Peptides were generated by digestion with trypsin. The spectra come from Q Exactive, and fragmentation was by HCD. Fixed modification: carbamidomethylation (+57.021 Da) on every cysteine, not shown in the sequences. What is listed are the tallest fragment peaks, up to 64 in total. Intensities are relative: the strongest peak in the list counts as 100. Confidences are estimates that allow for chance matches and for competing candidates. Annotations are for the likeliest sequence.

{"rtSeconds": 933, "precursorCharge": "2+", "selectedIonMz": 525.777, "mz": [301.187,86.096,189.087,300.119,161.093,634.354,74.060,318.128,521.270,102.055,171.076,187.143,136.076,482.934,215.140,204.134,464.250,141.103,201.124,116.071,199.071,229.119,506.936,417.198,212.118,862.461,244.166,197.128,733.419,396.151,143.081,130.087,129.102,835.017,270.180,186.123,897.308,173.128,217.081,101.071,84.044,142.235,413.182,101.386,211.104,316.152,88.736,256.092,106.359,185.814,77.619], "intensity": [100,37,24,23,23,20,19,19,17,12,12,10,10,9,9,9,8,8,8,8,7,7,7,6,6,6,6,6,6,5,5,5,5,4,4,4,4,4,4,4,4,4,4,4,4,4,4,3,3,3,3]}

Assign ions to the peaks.
ion	m/z
y_4	521.27
y_5 +L	634.35
y_6 +V	733.42
y_7 +E	862.46
b_2 +TS	189.09
b_3 +E	318.13
b_4 +V	417.20
y_1-H2O	129.10
y_1-NH3	130.09
b_2-H2O	171.08
b_3-H2O	300.12
a_1	74.06
a_2	161.09
int. SE-H2O	199.07
int. EV-H2O	211.10
int. SE	217.08
int. EV	229.12
imm E-H2O	84.04
imm L/I	86.10
imm E	102.06

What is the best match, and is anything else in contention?
TSEVLLNM[Oxidation]K (confidence 0.99)

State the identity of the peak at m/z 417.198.
Ion b_4 is the peak at m/z 417.198: the first 4 residues (TSEV), charge 1+.